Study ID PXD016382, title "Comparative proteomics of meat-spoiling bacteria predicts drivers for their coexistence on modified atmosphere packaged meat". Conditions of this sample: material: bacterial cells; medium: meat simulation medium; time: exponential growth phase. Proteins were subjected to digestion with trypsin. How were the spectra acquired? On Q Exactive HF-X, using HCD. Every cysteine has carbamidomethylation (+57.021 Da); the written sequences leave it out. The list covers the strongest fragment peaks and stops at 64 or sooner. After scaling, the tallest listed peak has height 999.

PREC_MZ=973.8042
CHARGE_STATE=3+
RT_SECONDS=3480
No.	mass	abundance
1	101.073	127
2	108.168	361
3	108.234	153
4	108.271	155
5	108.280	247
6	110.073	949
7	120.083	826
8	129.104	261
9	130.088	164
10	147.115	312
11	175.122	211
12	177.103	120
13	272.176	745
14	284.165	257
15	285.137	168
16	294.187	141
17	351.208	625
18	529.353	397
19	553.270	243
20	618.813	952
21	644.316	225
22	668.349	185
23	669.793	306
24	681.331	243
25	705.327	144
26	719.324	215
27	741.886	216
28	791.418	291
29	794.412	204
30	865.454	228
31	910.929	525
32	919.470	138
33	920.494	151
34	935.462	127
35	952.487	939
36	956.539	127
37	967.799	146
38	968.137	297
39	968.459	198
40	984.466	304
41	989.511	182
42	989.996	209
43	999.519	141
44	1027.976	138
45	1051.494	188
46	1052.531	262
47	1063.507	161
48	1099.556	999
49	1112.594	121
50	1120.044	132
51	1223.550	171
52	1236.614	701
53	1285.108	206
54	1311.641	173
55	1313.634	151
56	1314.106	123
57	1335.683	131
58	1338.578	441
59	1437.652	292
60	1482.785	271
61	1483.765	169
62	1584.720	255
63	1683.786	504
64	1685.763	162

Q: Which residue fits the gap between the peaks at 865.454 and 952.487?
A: The gap amounts to 87.033; the matching residue is serine (S) at residue mass 87.032.

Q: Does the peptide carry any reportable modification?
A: Negative.

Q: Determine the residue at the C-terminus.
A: Lysine, written K.

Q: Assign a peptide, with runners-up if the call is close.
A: GFGFIEREDGDDVFVHFSAIQSDGFK [0.99]

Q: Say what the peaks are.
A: 1099.556 is y10 | 618.813 is y11 2+ | 110.073 is immonium H | 952.487 is y9 | 120.083 is immonium F | 1236.614 is y11 | 351.208 is y3 | 910.929 is b16 2+ | 1683.786 is b15 | 1338.578 is b12 | 147.115 is y1 | 669.793 is b12 2+ | 984.466 is b17 2+ | 968.137 is prec-NH3 3+ | 1437.652 is b13 | 791.418 is y14 2+ | 129.104 is y1-H2O | 1584.720 is b14 | 553.270 is y5 | 681.331 is y6 | 865.454 is y8 | 741.886 is y13 2+ | 719.324 is b13 2+ | 1285.108 is b23 2+ | 794.412 is y7 | 1051.494 is b9 | 668.349 is y12 2+ | 1223.550 is b11 | 285.137 is internal HF | 130.088 is y1-NH3 | 1063.507 is b19 2+ | 967.799 is prec-H2O 3+ | 294.187 is y2 | 1027.976 is b18 2+ | 1120.044 is b20 2+ | 1335.683 is y12 | 935.462 is y9-NH3 | 101.073 is immonium Q | 177.103 is a2

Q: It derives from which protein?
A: Cold-shock protein (cspC, A0A1D2KNC0, Brochothrix thermosphacta), residues 14 to 39.

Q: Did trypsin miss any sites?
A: 1, C-terminal to R7.